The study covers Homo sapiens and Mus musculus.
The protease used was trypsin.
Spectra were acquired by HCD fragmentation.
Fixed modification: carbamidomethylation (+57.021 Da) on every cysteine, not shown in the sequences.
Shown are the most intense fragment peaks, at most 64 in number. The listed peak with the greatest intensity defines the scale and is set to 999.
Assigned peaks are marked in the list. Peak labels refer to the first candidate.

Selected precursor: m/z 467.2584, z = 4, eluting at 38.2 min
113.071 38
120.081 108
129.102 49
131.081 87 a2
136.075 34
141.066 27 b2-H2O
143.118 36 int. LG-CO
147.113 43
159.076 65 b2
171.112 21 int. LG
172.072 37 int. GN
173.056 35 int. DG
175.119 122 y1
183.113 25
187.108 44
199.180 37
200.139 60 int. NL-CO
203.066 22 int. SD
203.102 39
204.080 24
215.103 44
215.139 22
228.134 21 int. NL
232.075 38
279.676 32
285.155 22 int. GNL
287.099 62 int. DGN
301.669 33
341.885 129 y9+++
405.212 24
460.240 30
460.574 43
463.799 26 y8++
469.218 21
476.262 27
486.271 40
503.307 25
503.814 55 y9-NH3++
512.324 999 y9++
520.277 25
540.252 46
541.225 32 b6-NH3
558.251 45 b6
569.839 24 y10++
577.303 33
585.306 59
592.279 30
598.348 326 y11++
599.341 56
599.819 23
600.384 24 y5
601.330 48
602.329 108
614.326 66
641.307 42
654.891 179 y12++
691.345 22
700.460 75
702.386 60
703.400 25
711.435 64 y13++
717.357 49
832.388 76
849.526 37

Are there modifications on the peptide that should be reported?
Nope.

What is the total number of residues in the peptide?
18 amino acid residues.

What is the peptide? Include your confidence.
ASDGNLLGDPGRIPLSKR
Probability correct: 99%

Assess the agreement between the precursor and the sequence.
The mass error is -4.0 ppm, as the calculated m/z is 467.2603.

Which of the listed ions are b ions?
b2 and b6.

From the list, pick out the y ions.
y1, y5, y8, y9, y10, y11, y12 and y13.

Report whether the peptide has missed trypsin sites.
2 (after R12 and K17).